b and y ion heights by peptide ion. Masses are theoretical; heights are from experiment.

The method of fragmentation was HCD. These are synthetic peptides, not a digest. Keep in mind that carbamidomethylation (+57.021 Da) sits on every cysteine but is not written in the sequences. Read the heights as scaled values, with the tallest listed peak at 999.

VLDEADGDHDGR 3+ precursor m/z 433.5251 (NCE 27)
175.119 170 y1
213.160 270 b2
232.140 300 y2
242.617 150 y4 2+
328.641 210 y6 2+
347.167 170 y3
386.154 130 y7 2+
421.673 579 y8 2+
484.226 300 y4
486.194 300 y9 2+
543.708 999 y10 2+
599.253 110 y5
600.250 380 y11 2+
656.275 410 y6
771.302 370 y7
842.339 430 y8

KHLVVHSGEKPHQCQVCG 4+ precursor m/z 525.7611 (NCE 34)
236.070 999 y2
266.161 110 b2
335.138 30 y3
357.724 110 b6 2+
379.245 40 b3
401.240 40 b7 2+
429.751 20 b8 2+
450.586 20 b12 3+
478.314 30 b4
493.272 40 b13 3+
494.272 50 b9 2+
546.616 559 b14 3+
558.320 30 b10 2+
577.382 40 b5
589.302 779 b15 3+
622.325 290 b16 3+
675.375 50 b12 2+
714.441 30 b6
739.405 30 b13 2+
819.420 150 b14 2+
883.449 90 b15 2+
932.984 20 b16 2+

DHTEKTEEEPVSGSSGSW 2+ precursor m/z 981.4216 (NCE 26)
205.097 190 y1
253.093 420 b2
292.129 230 y2
349.151 90 y3
354.141 120 b3
436.183 160 y4
483.183 130 b4
523.215 100 y5
580.236 250 y6
598.757 60 b10 2+
611.278 130 b5
648.291 80 b11 2+
667.268 559 y7
691.807 90 b12 2+
712.326 70 b6
720.318 90 b13 2+
763.834 170 b14 2+
766.337 30 y8
807.350 140 b15 2+
835.861 230 b16 2+
841.369 120 b7
855.379 30 y16 2+
863.389 999 y9
879.377 519 b17 2+
923.908 80 y17 2+
970.411 270 b8
992.432 130 y10
1099.454 859 b9
1121.475 30 y11
1196.507 30 b10
1295.575 380 b11
1351.565 10 y13
1382.607 110 b12
1439.629 30 b13
1526.661 20 b14

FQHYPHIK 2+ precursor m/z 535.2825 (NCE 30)
147.113 310 y1
260.197 250 y2
276.134 310 b2
397.256 250 y3
397.719 849 y6 2+
405.688 440 b6 2+
413.193 490 b3
461.748 70 y7 2+
462.230 110 b7 2+
494.309 999 y4
576.257 220 b4
657.372 380 y5
794.431 769 y6
810.368 240 b6
922.489 10 y7
923.452 80 b7

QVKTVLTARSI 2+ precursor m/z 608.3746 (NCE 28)
132.102 44 y1
228.134 244 b2
356.229 44 b3
375.235 44 y3
421.261 44 b8 2+
446.272 155 y4
457.277 89 b4
494.811 755 y9 2+
499.311 89 b9 2+
542.827 133 b10 2+
544.345 89 y10 2+
547.320 488 y5
556.345 67 b5
660.404 777 y6
669.429 44 b6
759.472 577 y7
860.520 999 y8
988.615 733 y9

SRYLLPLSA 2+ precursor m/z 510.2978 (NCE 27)
177.087 569 y2
290.171 10 y3
317.190 20 b5 2+
365.716 539 b6 2+
387.224 290 y4
422.258 70 b7 2+
465.774 140 b8 2+
500.308 30 y5
520.288 80 b4
633.372 999 b5
730.425 20 b6
843.509 809 b7
930.541 40 b8

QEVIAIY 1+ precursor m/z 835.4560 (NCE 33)
182.081 50 y1
258.108 579 b2
295.165 150 y2
357.177 999 b3
470.261 250 b4
541.298 300 b5

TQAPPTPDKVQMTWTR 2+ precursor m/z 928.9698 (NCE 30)
175.119 20 y1
230.114 110 b2
301.151 70 b3
398.203 10 b4
631.322 20 y10 2+
694.334 10 y5
730.372 30 y12 2+
778.898 999 y13 2+
814.417 180 y14 2+
822.393 20 y6
921.461 20 y7
1049.556 30 y8
1261.636 110 y10
1362.683 10 y11
1459.736 70 y12
1556.789 60 y13

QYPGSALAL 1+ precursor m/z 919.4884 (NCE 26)
292.129 30 b2
389.182 10 b3
533.235 20 b5
604.273 70 b6
628.366 999 y7
717.357 150 b7
788.394 140 b8
791.430 30 y8